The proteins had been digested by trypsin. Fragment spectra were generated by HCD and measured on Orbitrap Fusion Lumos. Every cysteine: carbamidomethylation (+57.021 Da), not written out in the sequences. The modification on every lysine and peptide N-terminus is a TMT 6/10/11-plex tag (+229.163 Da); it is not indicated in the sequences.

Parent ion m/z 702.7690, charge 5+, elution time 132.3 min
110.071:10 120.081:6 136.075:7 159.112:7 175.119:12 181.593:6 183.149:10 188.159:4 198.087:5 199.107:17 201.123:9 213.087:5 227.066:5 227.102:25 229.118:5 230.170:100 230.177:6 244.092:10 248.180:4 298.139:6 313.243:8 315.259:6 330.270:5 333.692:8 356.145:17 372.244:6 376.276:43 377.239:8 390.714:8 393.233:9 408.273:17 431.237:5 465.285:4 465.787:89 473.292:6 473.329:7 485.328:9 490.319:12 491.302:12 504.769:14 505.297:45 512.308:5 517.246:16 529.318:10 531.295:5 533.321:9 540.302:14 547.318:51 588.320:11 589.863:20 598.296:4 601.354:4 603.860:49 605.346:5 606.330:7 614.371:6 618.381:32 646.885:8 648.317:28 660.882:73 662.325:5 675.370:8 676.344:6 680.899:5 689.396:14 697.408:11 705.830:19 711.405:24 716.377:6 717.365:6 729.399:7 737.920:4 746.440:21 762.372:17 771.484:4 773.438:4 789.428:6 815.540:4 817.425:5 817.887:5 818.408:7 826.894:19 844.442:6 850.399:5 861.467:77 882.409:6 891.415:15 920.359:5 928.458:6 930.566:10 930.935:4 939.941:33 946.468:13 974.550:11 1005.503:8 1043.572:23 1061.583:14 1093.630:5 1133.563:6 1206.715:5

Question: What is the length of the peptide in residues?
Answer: 24 amino acid residues.

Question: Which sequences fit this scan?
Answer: KLDDYLNTPLPEEIDTSTREDDDK
Posterior probability: 0.99

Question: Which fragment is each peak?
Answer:
| m/z | ion |
|---|---|
| 376.276 | y1 |
| 491.302 | y2 |
| 606.330 | y3 |
| 850.399 | y5 |
| 648.317 | y9^2 |
| 705.830 | y10^2 |
| 762.372 | y11^2 |
| 826.894 | y12^2 |
| 891.415 | y13^2 |
| 939.941 | y14^2 |
| 815.540 | b3 |
| 408.273 | b3^2 |
| 930.566 | b4 |
| 465.787 | b4^2 |
| 1093.630 | b5 |
| 547.318 | b5^2 |
| 1206.715 | b6 |
| 603.860 | b6^2 |
| 660.882 | b7^2 |
| 711.405 | b8^2 |
| 473.292 | y2-H2O |
| 588.320 | y3-H2O |
| 817.887 | y12-H2O^2 |
| 882.409 | y13-H2O^2 |
| 930.935 | y14-H2O^2 |
| 356.145 | int. PEE |
| 136.075 | immonium Y |
| 230.170 | intact tag |